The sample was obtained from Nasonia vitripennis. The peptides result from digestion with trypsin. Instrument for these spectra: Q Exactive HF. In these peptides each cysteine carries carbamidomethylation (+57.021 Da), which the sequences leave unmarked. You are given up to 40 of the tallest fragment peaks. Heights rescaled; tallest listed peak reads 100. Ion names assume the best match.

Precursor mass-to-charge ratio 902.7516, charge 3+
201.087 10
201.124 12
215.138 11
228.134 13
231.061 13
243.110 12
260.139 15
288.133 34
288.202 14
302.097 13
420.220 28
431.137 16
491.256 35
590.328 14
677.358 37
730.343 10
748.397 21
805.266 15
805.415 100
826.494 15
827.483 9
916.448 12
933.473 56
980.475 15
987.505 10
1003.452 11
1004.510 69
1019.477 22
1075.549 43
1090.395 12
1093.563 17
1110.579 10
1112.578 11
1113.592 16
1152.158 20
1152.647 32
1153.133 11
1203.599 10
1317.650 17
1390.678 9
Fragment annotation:
y(9)+	805.415
y(11)+	1004.510
y(10)+	933.473
y(12)+	1075.549
y(7)+	677.358
y(5)+	491.256
y(4)+	420.220
y(8)+	748.397
y(14)+	1317.650
b(4)+	431.137
b(7)+	805.266
y(6)+	590.328
b(2)+	231.061
b(3)+	302.097
LN internal	228.134
y(10)-NH3+	916.448
NQ internal	243.110
AE internal	201.087
y(13)+	1203.599
Possible peptides: {"DDAEMNEWVSVLNQAAQGASVAGTSR": "99%"}
PTMs: none | Molecular formula: C111H176N34O43S | Observed mass: 2705.233 Da | Residues whose order the peaks leave open: M5-E7, W8-L12, G23-R26